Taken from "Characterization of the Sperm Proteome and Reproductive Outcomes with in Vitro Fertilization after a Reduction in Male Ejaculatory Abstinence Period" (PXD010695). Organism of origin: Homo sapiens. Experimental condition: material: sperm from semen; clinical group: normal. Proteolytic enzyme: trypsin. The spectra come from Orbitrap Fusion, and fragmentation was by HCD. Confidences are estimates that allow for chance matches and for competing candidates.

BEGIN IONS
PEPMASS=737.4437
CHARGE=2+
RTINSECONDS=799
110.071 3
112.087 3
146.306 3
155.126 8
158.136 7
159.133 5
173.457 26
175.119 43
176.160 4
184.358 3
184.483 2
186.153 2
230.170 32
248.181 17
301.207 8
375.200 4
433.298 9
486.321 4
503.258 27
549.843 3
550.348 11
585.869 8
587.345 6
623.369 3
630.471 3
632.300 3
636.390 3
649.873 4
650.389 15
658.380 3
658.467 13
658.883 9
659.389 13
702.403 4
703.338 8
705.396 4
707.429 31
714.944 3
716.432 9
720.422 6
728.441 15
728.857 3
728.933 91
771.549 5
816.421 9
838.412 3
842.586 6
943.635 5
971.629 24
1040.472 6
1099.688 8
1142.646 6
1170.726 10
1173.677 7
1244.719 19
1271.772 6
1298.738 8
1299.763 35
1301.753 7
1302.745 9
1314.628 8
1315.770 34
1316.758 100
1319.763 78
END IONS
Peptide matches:
* (+229.16)-AK(+229.16)LAEQAER [near certain]
Mass error: +0.8 ppm; Explained intensity: 47%; Bond coverage: 8 of 8; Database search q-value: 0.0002; Residues the ladder does not order: none
Fragment assignments:
112.087	Imm-R-17
175.119	y1
230.170	intact tag
301.207	b1
375.200	y3
486.321	b5^2+
503.258	y4
550.348	b6^2+
585.869	b7^2+
587.345	y8^2+
630.471	a2
632.300	y5
650.389	b8^2+
658.467	b2
703.338	y6
728.441	precursor-18^2+
728.933	precursor-17^2+
771.549	b3
816.421	y7
842.586	b4
943.635	a5
971.629	b5
1099.688	b6
1170.726	b7
1173.677	y8
1271.772	a8
1299.763	b8